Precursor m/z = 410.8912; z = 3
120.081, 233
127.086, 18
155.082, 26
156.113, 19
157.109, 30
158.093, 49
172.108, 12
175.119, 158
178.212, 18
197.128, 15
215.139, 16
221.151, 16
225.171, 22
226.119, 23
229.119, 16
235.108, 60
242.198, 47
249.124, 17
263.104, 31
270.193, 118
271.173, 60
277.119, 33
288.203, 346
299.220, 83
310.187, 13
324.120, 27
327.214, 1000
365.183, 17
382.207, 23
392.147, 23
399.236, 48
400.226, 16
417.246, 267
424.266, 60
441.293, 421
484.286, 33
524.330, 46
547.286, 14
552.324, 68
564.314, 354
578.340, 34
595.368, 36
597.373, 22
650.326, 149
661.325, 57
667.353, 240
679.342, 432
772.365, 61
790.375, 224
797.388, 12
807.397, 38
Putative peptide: RLGPQDFELR
Chance of being right: 99%
Mods: none; Formula: C54H87N17O16; Precursor error: +0.1 ppm; Share of listed intensity explained: 84%; Bond coverage: 8 of 9; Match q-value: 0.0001; Precursor neutral mass: 1229.652 Da; Order not fixed by the main ion series: R1-L2
Matched peaks: b_3 (327.214); y_5 (679.342); y_4 (564.314); y_2 (288.203); y_3 (417.246); b_6 (667.353); immonium F (120.081); y_6-NH3 (790.375); y_1 (175.119); b_6-NH3 (650.326); b_2 (270.193); a_3 (299.220); b_5 (552.324); b_4 (424.266); internal-DF-CO (235.108); y_2-NH3 (271.173); y_5-H2O (661.325); y_1-NH3 (158.093); y_3-H2O (399.236); a_2 (242.198); a_5 (524.330); y_6 (807.397); internal-FE (277.119); internal-DF (263.104); y_1-H2O (157.109); internal-GP (155.082); internal-DFE (392.147); internal-PQ (226.119); b_2-NH3 2+ (127.086); internal-FE-CO (249.124); y_4-NH3 (547.286); b_3-NH3 (310.187); b_7-NH3 (797.388)

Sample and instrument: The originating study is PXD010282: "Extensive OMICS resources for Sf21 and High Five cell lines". The study covers Spodoptera frugiperda and Trichoplusia ni. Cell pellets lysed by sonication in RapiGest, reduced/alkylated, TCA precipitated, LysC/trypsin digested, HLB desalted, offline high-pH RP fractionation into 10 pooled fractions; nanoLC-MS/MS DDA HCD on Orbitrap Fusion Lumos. Experimental condition: strain: High Five; material: cells; extract: tryptic peptides, high pH reversed-phase prefractionated; method: MaxQuant Andromeda peak list, HCD FTMS. Digest: trypsin. Multiply charged fragments may be listed at their singly charged m/z, since the data were charge-deconvoluted.